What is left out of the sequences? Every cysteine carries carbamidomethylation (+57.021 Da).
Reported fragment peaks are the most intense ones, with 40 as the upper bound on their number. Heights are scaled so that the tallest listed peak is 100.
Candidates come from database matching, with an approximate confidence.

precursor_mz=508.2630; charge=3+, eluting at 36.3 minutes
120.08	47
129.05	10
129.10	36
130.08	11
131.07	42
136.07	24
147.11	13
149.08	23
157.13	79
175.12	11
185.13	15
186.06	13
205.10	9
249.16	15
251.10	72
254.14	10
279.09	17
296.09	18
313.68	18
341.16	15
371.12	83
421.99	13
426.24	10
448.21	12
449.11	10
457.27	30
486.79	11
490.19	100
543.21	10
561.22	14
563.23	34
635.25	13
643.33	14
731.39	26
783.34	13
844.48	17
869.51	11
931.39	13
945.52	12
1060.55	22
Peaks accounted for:
ion	m/z
y1	147.11
y6	731.39
y7	844.48
y8	945.52
y9	1060.55
b2	185.13
y1-H2O	129.10
y1-NH3	130.08
a2	157.13
Imm-Y	136.07
Proposed sequence: ALDYDTLNENVKK
Assignment confidence: 90%
Modified residues: none | Calculated monoisotopic mass: 1521.7675 Da | Mass error: -0.2 ppm | Explained intensity: 26% | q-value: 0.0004 | Protein: Glutamate--glyoxylate aminotransferase 1 (GGAT1, Q9LR30) | Location: 5-17

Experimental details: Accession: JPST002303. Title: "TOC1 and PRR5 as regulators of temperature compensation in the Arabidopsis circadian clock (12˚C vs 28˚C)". The sample was sourced from Arabidopsis thaliana. Digestion protease: trypsin. Spectra from Orbitrap Exploris 480, fragmentation method HCD.